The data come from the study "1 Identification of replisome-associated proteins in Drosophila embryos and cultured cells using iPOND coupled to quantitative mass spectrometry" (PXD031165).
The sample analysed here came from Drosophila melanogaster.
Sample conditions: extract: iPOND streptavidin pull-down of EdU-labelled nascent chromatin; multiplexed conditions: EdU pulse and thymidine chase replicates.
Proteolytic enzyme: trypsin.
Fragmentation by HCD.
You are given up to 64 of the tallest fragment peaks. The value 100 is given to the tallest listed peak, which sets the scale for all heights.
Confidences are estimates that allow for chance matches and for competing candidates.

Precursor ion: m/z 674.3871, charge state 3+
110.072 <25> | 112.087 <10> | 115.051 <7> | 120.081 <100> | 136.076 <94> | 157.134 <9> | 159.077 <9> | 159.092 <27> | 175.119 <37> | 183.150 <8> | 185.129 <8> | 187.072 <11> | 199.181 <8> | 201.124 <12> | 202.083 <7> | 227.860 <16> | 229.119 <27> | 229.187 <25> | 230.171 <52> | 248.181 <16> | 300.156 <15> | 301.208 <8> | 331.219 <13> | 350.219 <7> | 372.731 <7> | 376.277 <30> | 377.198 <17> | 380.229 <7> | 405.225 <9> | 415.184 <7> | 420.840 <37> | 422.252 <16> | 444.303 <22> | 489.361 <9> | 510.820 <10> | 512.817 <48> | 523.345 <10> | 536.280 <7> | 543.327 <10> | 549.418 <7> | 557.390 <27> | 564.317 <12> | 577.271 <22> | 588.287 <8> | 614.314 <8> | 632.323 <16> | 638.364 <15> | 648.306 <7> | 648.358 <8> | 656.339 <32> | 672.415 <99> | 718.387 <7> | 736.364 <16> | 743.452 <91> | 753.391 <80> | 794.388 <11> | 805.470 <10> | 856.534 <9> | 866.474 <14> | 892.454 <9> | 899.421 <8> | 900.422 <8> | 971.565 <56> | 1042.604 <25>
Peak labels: 112.087 [immonium R-NH3]; 230.171 [whole tag]; 300.156 [int(IDA)]; 331.219 [b1]; 377.198 [y7 2+]; 415.184 [int(DALD)]; 422.252 [int(PPAR)]; 444.303 [b2]; 557.390 [b3]; 564.317 [y16 3+]; 656.339 [y6]; 672.415 [b4]; 736.364 [y7-NH3]; 743.452 [b5]; 753.391 [y7]; 856.534 [b6]; 866.474 [y8]; 971.565 [b7]; 1042.604 [b8]
Best candidate: (tmt)-TLIDALDAILPPARPTD 0.99
Modifications: a TMT 6/10/11-plex tag on the N-terminus
Calculated mass: 2020.1407 Da
Bonds covered: 11 of 16
From protein: Elongation factor 1-alpha 1 (eEF1alpha1, P08736)
Location: 227-243
Residues the ladder does not order: P12-D17